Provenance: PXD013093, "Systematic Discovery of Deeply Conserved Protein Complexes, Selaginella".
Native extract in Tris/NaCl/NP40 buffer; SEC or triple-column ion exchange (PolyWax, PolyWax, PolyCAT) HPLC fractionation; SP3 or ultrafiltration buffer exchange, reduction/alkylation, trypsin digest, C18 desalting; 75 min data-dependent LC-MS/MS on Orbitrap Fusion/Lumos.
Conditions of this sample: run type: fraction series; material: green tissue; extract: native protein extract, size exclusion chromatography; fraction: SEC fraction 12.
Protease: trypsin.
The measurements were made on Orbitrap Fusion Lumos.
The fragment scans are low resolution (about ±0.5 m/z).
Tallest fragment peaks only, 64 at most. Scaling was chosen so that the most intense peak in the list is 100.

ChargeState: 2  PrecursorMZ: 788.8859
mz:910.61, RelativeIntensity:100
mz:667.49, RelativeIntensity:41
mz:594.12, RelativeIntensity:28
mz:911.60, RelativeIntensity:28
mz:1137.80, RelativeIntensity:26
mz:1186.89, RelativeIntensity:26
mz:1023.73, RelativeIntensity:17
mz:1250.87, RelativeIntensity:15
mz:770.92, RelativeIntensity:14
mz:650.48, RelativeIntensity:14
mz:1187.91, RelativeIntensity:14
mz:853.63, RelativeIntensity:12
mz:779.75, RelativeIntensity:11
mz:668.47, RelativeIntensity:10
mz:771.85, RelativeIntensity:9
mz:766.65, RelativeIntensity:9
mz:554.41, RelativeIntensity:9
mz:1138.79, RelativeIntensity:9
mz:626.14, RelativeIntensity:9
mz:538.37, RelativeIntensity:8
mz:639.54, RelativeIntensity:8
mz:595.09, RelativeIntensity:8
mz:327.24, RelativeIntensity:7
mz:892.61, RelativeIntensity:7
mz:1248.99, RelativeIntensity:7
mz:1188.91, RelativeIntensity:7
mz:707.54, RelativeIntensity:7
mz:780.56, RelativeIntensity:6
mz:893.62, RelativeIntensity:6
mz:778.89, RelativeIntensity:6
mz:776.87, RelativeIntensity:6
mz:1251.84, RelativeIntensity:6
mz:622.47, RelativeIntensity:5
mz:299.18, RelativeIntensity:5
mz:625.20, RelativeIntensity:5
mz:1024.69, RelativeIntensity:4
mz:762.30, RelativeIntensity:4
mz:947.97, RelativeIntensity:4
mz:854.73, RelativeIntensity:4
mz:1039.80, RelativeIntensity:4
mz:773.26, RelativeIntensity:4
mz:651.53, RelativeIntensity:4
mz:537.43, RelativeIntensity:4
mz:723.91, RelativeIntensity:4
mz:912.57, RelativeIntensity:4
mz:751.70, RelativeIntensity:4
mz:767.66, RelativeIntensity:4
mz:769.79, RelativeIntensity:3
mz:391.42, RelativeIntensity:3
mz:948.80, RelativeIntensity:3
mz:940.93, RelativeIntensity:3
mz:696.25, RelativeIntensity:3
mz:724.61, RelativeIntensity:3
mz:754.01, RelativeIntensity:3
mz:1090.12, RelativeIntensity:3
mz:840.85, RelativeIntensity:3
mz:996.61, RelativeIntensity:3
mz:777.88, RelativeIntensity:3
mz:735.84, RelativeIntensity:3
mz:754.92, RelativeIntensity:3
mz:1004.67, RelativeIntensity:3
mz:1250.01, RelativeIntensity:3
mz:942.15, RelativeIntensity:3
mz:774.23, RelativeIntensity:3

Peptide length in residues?
The peptide is 13 residues long.

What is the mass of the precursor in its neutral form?
M = (m/z − 1.00728) × 2 = 1575.757 Da.

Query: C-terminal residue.
Arginine, written R.

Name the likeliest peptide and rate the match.
YYINIGSVESFER
Confidence: 99%

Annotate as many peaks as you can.
mz,ion
299.18,a2
327.24,b2
537.43,b4-NH3
538.37,y4
554.41,b4
626.14,y11^2
639.54,a5
650.48,b5-NH3 or y5-NH3
667.49,y5 or b5
724.61,b6
766.65,y6
767.66,y6 13C
853.63,y7
854.73,y7 13C
910.61,y8
911.60,y8 13C
1023.73,y9
1024.69,y9 13C
1039.80,b9
1137.80,y10
1138.79,y10 13C
1250.87,y11
1251.84,y11 13C

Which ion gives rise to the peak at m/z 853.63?
m/z 853.63 is y7: the last 7 residues (SVESFER), charge 1+.

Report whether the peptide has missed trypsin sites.
Missed cleavages: none.